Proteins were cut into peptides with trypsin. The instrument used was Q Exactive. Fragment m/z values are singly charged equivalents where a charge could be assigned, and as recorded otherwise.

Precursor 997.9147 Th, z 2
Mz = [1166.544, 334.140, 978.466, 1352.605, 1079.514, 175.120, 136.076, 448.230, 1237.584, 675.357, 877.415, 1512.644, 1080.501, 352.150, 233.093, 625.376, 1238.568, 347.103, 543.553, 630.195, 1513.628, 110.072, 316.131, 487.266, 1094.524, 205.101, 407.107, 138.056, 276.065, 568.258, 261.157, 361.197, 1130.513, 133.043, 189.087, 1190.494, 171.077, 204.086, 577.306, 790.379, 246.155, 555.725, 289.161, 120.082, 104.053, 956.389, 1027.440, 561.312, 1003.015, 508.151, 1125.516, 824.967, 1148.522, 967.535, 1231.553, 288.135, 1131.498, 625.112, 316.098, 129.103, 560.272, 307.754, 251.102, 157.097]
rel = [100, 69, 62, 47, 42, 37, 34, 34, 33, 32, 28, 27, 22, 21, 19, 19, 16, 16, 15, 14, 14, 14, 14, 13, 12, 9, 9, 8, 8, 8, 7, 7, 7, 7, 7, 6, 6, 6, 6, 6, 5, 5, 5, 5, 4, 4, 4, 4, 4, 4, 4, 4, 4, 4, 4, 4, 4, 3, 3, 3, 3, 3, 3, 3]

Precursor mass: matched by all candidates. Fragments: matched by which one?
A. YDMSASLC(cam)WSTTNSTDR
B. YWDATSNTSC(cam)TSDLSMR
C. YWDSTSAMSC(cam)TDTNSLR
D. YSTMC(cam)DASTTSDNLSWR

Best fit: D
Count the b and y ions that match: 1 for A, 1 for B, 1 for C and 15 for D.

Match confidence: firm, 99%
Fragment ions: {"104.053": "imm. M", "133.043": "imm. C(cam)", "136.076": "imm. Y", "171.077": "int. ST-H2O", "175.120": "y1", "189.087": "int. ST", "233.093": "b2-H2O", "251.102": "b2", "276.065": "int. C(cam)D", "334.140": "b3-H2O", "347.103": "int. C(cam)DA", "352.150": "b3", "361.197": "y2", "407.107": "int. MC(cam)D", "448.230": "y3", "508.151": "int. TMC(cam)D", "561.312": "y4", "675.357": "y5", "790.379": "y6", "877.415": "y7", "978.466": "y8", "1079.514": "y9", "1148.522": "y10-H2O", "1166.544": "y10", "1237.584": "y11", "1352.605": "y12", "1512.644": "y13"}